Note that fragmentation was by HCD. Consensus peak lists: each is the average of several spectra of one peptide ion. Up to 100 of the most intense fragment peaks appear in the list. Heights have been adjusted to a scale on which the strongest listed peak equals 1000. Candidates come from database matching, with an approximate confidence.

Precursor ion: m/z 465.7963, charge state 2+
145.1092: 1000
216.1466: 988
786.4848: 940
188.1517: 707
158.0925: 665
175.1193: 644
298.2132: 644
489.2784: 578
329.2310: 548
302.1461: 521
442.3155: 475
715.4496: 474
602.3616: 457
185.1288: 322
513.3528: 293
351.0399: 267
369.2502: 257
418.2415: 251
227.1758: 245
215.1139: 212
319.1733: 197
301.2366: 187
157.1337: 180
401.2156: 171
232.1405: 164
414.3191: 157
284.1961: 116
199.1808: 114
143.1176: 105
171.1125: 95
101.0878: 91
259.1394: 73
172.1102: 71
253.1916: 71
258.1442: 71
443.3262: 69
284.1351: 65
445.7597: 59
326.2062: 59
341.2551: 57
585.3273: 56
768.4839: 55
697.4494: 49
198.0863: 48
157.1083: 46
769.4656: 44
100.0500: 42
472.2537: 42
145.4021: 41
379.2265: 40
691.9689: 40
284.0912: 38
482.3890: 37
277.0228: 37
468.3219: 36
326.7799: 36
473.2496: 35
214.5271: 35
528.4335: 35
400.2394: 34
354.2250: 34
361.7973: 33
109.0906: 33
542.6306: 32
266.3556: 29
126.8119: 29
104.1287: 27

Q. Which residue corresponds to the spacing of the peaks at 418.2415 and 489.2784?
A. The distance between the peaks is 71.0369, which fits the residue mass of alanine (A), 71.0371.

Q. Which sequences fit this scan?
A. [iTRAQ4plex]-ALLAVSGR (confidence 0.99)

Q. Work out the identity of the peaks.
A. internal AV-CO (143.1176), tag ion (145.1092), y1-H2O (157.1083), internal LA-CO (157.1337), y1-NH3 (158.0925), internal AV (171.1125), y1 (175.1193), internal LA (185.1288), a1 (188.1517), internal LL-CO (199.1808), y2-NH3 (215.1139), b1 (216.1466), internal LL (227.1758), y2 (232.1405), internal AVS (258.1442), internal LAV (284.1961), internal LLA (298.2132), a2 (301.2366), y3-NH3 (302.1461), y3 (319.1733), b2 (329.2310), y4-NH3 (401.2156), a3 (414.3191), y4 (418.2415), b3 (442.3155), b3 M+1 (443.3262), y5-NH3 (472.2537), y5 (489.2784), b4 (513.3528), y6 (602.3616), y7 (715.4496)

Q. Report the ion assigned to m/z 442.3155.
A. m/z 442.3155 is b3: the first 3 residues (ALL), charge 1+.

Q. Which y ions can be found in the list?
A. y1, y2, y3, y4, y5, y6 and y7.

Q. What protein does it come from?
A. Dihydrolipoyl dehydrogenase 1, chloroplastic (LPD1, A8MS68), residues 134 to 141 (other genes whose proteins hold it: 1).